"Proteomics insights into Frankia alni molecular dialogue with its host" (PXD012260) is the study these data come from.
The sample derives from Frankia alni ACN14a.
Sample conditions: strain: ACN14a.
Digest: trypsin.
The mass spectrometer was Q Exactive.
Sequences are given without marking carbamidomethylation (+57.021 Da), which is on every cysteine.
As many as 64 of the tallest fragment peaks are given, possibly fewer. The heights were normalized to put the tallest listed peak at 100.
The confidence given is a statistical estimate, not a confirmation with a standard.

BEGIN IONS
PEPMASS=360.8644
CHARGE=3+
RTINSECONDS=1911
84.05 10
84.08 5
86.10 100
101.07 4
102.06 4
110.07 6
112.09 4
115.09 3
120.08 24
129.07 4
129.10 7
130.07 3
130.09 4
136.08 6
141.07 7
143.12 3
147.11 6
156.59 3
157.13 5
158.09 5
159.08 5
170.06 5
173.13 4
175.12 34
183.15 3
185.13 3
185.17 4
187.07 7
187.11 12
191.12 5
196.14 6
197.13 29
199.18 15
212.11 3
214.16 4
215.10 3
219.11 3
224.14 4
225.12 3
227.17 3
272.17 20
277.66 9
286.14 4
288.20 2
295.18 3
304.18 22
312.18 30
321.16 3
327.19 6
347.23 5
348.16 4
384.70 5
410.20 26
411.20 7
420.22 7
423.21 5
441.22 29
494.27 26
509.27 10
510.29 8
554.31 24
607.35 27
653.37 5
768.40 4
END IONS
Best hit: QLADVLEHR, almost certain, 99%
Theoretical neutral mass: 1079.5724 Da; Error: -0.9 ppm; Bond coverage: 7 of 8; Protein match: EF-hand domain-containing protein (FRAAL2455, Q0RMZ2); Organism: Frankia alni; Measured neutral mass: 1079.571 Da
Ions assigned: 86.10 Imm-L/I; 175.12 y1; 312.18 y2; 441.22 y3; 410.20 b4-H2O; 554.31 y4; 187.11 int DV-CO; 509.27 b5-H2O; 84.05 Imm-E-H2O; 277.66 y4++; 420.22 y7++; 187.07 int AD; 110.07 Imm-H; 327.19 y5++; 653.37 y5; 157.13 int LA-CO; 158.09 y1-NH3; 384.70 y6++; 159.08 int AD-CO; 423.21 y3-H2O; 286.14 int ADV; 101.07 a1; 102.06 Imm-E; 224.14 b2-H2O; 214.16 a2; 768.40 y6; 112.09 Imm-R-NH3; 215.10 int DV; 212.11 y3-H2O++; 295.18 b3-H2O; 156.59 y2++; 225.12 b2-NH3; 185.13 int LA